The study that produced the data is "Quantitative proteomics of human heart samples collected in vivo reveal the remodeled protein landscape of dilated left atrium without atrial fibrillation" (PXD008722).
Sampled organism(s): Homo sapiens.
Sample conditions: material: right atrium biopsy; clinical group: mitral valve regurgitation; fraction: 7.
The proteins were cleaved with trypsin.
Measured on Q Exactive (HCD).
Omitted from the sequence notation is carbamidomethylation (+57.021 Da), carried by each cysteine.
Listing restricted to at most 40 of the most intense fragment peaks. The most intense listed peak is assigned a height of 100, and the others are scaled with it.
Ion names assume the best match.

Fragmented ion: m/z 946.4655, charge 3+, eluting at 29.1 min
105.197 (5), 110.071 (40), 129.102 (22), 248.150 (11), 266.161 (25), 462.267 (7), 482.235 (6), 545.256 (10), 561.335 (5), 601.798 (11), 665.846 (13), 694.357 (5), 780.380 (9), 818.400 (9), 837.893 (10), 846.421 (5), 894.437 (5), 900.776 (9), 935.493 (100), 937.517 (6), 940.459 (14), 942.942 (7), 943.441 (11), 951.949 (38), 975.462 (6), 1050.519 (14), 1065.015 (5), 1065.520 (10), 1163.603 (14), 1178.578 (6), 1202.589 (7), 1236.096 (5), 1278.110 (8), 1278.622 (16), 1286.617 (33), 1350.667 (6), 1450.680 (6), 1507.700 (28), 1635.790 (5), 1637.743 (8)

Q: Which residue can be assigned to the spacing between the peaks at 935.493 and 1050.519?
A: Subtraction gives 115.026, which matches the residue mass of aspartate (D) (115.027).

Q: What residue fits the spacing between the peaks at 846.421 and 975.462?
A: The spacing comes out at 129.041. That corresponds to glutamate (E), residue mass 129.043.

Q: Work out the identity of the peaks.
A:
462.27 → y4
561.34 → y5
935.49 → y8
1050.52 → y9
1163.60 → y10
1278.62 → y11
1450.68 → y13
1507.70 → y14
1635.79 → y15
818.40 → y15^2+
1065.02 → y19^2+
1178.58 → y21^2+
1236.10 → y22^2+
1286.62 → y23^2+
1350.67 → y24^2+
900.78 → y24^3+
266.16 → b2
482.24 → b4
846.42 → b7
975.46 → b8
545.26 → b9^2+
1202.59 → b10
601.80 → b10^2+
665.85 → b11^2+
694.36 → b12^2+
780.38 → b14^2+
837.89 → b15^2+
894.44 → b16^2+
951.95 → b17^2+
1278.11 → y23-17^2+
248.15 → b2-18
942.94 → b17-18^2+
943.44 → b17-17^2+
940.46 → parent-18^3+
110.07 → imm H
1065.52 → y19^2+ isotope

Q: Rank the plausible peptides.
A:
1. HKTDLNHENLKGGDDLDPNYVLSSR | 0.99